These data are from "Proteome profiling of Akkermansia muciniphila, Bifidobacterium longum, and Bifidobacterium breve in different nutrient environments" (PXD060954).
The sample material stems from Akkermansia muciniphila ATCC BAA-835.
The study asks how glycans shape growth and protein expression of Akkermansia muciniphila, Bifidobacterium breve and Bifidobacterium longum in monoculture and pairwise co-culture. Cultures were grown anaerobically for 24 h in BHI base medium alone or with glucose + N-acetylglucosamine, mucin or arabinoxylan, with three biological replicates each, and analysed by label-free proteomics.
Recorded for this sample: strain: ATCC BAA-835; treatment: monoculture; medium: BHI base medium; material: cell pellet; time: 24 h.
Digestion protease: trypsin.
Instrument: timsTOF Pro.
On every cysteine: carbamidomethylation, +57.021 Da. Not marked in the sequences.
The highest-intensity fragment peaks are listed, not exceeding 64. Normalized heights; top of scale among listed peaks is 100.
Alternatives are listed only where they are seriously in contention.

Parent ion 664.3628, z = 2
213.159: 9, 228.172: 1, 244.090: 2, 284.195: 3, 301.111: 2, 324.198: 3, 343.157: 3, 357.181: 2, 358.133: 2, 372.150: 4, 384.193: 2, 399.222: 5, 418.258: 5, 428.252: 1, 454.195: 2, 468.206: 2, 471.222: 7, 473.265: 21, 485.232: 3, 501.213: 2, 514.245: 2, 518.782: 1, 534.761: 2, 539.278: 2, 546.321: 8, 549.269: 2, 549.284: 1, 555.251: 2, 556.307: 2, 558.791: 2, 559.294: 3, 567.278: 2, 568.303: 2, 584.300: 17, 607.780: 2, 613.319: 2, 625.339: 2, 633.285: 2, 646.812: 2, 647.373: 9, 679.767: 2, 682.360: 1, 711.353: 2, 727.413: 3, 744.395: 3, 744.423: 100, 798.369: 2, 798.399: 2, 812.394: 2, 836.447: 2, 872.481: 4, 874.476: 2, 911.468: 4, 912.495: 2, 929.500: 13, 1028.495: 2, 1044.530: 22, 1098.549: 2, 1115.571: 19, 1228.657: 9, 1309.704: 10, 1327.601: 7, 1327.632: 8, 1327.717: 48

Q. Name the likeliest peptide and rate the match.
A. {"VLADGQPTQTGLK": 0.99}

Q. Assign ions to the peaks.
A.
213.16 → b2
244.09 → ADG internal
284.20 → b3
301.11 → DGQ internal
372.15 → ADGQ internal
399.22 → b4
418.26 → y4
485.23 → PTQTG internal
546.32 → y5
549.28 → y11-H2O^2
556.31 → a6
567.28 → b6-NH3
584.30 → b6
647.37 → y6
744.42 → y7
872.48 → y8
929.50 → y9
1044.53 → y10
1098.55 → y11-NH3
1115.57 → y11
1228.66 → y12
1327.72 → precursor

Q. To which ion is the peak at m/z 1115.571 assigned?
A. m/z 1115.571: y11, the last 11 residues (ADGQPTQTGLK), charge 1+.

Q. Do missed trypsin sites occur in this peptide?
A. No, none.